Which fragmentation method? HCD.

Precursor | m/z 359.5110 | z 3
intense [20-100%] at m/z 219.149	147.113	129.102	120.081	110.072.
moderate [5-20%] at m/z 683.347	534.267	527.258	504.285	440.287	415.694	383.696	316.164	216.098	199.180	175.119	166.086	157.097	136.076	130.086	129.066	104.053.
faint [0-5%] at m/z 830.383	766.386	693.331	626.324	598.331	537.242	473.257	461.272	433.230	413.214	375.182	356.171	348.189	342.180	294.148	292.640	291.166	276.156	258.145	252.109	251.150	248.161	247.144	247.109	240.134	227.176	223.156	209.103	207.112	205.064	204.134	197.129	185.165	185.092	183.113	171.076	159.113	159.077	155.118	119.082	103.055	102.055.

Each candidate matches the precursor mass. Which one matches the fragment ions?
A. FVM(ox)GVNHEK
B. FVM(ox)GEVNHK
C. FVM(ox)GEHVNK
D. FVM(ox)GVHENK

A - FVM(ox)GVNHEK. b and y ion matches: 11 for A, 7 for B, 7 for C and 8 for D.

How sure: 99%
Explained peaks: 120.081: Imm-F, 129.102: y_1-H2O, 110.072: Imm-H, 147.113: y_1, 219.149: a_2, 130.086: y_1-NH3, 383.696: y_7-CH4SO 2+, 683.347: y_6, 157.097: int(GV), 527.258: y_4, 415.694: y_7 2+, 104.053: Imm-M, 258.145: y_2-H2O, 413.214: y_3, 102.055: Imm-E, 252.109: int(NH), 342.180: y_6 2+, 276.156: y_2, 247.144: b_2, 626.324: y_5, 766.386: y_7-CH4SO, 830.383: y_7, 207.112: y_3 2+, 205.064: int(M(ox)G), 247.109: int(VM(ox))